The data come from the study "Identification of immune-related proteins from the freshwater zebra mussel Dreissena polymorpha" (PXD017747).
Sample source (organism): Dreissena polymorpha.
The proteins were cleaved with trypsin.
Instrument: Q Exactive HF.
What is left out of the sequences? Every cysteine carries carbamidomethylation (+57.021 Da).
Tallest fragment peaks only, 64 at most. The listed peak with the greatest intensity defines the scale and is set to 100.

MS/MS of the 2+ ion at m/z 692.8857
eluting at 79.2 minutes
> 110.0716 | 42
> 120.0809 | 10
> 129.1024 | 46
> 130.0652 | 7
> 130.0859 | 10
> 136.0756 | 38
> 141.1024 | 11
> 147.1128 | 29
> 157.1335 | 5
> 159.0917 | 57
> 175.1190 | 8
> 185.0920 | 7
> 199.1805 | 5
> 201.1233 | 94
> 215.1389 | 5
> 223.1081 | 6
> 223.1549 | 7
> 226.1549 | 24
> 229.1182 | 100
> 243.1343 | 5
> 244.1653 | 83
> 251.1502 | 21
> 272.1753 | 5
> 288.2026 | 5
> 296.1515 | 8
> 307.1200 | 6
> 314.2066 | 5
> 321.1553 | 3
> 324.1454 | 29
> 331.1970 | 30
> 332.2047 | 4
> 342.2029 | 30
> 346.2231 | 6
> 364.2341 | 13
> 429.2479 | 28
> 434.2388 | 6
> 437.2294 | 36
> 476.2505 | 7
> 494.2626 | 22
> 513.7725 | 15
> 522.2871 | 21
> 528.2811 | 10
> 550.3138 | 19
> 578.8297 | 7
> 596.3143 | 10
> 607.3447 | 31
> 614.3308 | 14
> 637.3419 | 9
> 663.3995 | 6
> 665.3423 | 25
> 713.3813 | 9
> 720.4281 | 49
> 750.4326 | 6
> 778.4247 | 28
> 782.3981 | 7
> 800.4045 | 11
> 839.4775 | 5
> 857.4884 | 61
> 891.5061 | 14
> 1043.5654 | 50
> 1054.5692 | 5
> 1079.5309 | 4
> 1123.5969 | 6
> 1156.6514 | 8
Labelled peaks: 110.0716 [Imm-H], 129.1024 [y1-H2O+], 130.0859 [y1-NH3+], 136.0756 [Imm-Y], 147.1128 [y1+], 159.0917 [Imm-W], 185.0920 [internal SP], 201.1233 [a2+], 223.1549 [internal HL-CO], 226.1549 [y2-H2O+], 229.1182 [b2+], 244.1653 [y2+], 251.1502 [internal HL], 296.1515 [internal WH-CO], 314.2066 [a3+], 324.1454 [internal WH], 331.1970 [y3+], 342.2029 [b3+], 364.2341 [internal HLI], 429.2479 [y7++], 437.2294 [internal IWH], 476.2505 [y4-H2O+], 494.2626 [y4+], 513.7725 [y8-NH3++], 522.2871 [y8++], 528.2811 [b4+], 550.3138 [internal LIWH], 578.8297 [y9++], 607.3447 [y5+], 637.3419 [a5+], 665.3423 [b5+], 720.4281 [y6+], 750.4326 [a6+], 778.4247 [b6+], 839.4775 [y7-H2O+], 857.4884 [y7+], 891.5061 [b7+], 1043.5654 [y8+], 1054.5692 [b8+], 1123.5969 [b9-H2O+], 1156.6514 [y9+]
Candidate: DLIWHLIYSPK
Confidence in the match: confident
Runners-up: none close
Chemical formula: C68H101N15O16
Calculated mass: 1383.7551 Da
Precursor mass error: +1.3 ppm
Share of listed intensity explained: 88%
Cleavages seen: 9 of 10
Protein match: Transglutaminase-like domain-containing protein (DPMN_165243, A0A9D4EVQ6)
Position in protein: 58-68
Neutral mass: 1383.757 Da